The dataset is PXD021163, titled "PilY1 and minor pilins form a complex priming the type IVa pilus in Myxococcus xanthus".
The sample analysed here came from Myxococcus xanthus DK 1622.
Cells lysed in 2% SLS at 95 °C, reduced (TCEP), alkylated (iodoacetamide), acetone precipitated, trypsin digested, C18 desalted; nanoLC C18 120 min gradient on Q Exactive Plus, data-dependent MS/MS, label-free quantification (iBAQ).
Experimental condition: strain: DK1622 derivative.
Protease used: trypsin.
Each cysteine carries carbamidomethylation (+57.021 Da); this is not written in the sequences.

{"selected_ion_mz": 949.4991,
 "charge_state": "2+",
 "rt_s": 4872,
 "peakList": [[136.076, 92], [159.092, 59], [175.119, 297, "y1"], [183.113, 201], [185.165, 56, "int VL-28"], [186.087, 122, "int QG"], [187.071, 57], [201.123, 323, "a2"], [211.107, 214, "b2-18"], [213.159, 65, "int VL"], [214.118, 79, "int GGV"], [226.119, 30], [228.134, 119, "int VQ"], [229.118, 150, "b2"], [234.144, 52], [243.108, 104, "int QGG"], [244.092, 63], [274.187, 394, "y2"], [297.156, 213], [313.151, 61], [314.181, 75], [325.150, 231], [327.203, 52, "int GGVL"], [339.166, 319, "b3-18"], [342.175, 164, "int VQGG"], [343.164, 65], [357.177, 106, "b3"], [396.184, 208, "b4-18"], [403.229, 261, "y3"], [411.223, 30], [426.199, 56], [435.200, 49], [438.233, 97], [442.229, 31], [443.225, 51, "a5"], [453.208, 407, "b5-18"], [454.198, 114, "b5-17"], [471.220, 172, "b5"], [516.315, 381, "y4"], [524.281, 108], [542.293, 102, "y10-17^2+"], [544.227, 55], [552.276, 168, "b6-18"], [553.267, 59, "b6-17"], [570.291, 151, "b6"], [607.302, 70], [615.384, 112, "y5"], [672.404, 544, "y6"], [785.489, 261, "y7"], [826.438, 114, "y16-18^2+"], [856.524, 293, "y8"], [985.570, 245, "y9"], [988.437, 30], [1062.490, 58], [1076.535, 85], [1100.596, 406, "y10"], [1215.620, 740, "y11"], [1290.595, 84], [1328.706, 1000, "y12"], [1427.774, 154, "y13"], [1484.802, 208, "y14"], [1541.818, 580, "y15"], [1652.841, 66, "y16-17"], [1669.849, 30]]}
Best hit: EVQGGVLDDEALGVIEVR
Confidence in the match: 0.99
PTMs: none | Theoretical neutral mass: 1896.9793 Da | Precursor mass error: +2.3 ppm | Bonds covered: 16 of 17 | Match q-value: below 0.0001 | Precursor neutral mass: 1896.984 Da | Residues whose order the peaks leave open: E1-V2